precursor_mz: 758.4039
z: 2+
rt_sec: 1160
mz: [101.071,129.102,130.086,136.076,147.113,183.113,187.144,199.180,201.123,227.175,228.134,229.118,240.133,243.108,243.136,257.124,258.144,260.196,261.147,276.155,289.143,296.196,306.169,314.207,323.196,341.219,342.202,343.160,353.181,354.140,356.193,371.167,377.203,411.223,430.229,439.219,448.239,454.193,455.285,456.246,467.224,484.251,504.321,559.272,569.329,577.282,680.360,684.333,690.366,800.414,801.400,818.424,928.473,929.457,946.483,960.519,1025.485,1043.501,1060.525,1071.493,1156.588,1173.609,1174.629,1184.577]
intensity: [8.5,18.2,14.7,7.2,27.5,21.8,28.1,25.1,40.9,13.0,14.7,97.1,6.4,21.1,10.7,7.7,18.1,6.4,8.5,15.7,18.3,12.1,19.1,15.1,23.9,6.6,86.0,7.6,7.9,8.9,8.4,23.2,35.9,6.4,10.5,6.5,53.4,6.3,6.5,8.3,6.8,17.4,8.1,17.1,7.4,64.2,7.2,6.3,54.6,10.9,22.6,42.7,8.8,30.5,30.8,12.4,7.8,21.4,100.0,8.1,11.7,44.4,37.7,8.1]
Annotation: 101.071 [Imm-Q]; 129.102 [y1-H2O]; 130.086 [y1-NH3]; 147.113 [y1]; 199.180 [int(IL-CO)]; 201.123 [a2]; 227.175 [int(IL)]; 228.134 [int(LN)]; 229.118 [b2]; 258.144 [y2-H2O]; 276.155 [y2]; 314.207 [a3]; 341.219 [int(ILN)]; 342.202 [b3]; 377.203 [y3]; 430.229 [y4-H2O]; 448.239 [y4]; 455.285 [b4]; 456.246 [int(DILN)]; 559.272 [y5-H2O]; 569.329 [b5]; 577.282 [y5]; 680.360 [b6-H2O]; 690.366 [y6]; 800.414 [y7-H2O]; 801.400 [y7-NH3]; 818.424 [y7]; 929.457 [y8-H2O]; 1043.501 [y9-H2O]; 1156.588 [y10-H2O]
Candidates:
#1 LDILNEQIEATEK	90%
Modifications: none
Backbone bonds with an ion: 11 of 12
Protein: Gas vesicle protein (FJR39_01450, A0ACC7S181)
Position in protein: 58-70
Neutral mass: 1514.793 Da

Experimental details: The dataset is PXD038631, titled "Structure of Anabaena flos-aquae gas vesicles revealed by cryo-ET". The sample material stems from Dolichospermum flos-aquae 04-10. enzyme=trypsin. Setup: Q Exactive HF, HCD.